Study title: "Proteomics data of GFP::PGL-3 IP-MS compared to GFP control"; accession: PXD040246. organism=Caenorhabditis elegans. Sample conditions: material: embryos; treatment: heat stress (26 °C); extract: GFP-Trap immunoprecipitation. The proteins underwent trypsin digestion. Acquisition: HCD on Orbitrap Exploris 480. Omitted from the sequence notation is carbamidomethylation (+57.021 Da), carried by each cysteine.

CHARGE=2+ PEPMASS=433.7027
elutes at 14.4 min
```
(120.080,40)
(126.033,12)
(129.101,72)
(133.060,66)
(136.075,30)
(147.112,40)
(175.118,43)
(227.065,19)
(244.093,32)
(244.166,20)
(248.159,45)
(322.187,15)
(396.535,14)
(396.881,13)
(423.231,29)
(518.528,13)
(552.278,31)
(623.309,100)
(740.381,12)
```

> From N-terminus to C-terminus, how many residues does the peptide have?
Number of residues: 7.

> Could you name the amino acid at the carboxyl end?
The residue is arginine (R).

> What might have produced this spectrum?
DQAETFR
Certainty: 0.99
Alternative assignments: none close

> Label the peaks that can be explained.
ion	m/z
Imm-F	120.080
y1+	175.118
b2-NH3+	227.065
b2+	244.093
y2+	322.187
y3+	423.231
y4+	552.278
y5+	623.309

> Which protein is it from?
DUF148 domain-containing protein (CELE_T04G9.7, Q9TXQ6), residues 78 to 84.

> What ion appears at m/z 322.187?
m/z 322.187, ion y2+, the last 2 residues (FR), charge 1+.